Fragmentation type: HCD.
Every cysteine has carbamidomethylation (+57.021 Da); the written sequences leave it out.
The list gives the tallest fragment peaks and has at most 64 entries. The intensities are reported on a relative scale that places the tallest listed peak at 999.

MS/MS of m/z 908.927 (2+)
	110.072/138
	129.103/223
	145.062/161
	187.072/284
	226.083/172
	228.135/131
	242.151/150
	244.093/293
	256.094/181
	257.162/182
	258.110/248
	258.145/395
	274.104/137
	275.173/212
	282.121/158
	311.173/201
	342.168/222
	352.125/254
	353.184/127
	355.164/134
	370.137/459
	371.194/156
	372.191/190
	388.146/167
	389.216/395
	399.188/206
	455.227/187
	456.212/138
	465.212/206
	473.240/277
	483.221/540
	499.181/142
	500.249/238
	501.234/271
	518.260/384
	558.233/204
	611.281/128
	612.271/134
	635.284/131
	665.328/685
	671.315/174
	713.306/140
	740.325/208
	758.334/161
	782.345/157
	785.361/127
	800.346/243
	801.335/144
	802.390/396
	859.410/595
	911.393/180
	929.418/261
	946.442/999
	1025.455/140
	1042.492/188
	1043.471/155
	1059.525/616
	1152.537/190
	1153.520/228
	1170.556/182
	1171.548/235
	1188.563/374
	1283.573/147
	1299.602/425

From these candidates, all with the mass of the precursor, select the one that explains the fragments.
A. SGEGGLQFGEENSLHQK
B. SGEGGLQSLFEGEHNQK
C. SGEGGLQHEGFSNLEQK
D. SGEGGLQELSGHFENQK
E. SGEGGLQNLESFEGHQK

Option: D; peptide: SGEGGLQELSGHFENQK. Matching b and y ions: 6 for A, 7 for B, 6 for C, 16 for D and 6 for E.

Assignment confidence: 99%
Fragment ions:
110.072: Imm-H
129.103: y1-H2O+
145.062: b2+
187.072: GE internal
226.083: EN-H2O internal
228.135: GGL internal
242.151: LQ internal
244.093: EN internal
256.094: b3-H2O+
257.162: y2-H2O+
258.110: QE internal
258.145: y2-NH3+
274.104: b3+
275.173: y2+
282.121: SGH internal
353.184: LQE-H2O internal
370.137: b5-H2O+
371.194: LQE internal
372.191: y3-NH3+
388.146: b5+
389.216: y3+
465.212: y8-NH3++
473.240: a6+
483.221: b6-H2O+
500.249: y4-H2O+
501.234: b6+
518.260: y4+
611.281: b7-H2O+
612.271: b7-NH3+
665.328: y5+
740.325: b8-H2O+
758.334: b8+
785.361: y6-NH3+
802.390: y6+
859.410: y7+
929.418: y8-NH3+
946.442: y8+
1042.492: y9-NH3+
1059.525: y9+
1152.537: b12+
1170.556: y10-H2O+
1171.548: y10-NH3+
1188.563: y10+
1299.602: b13+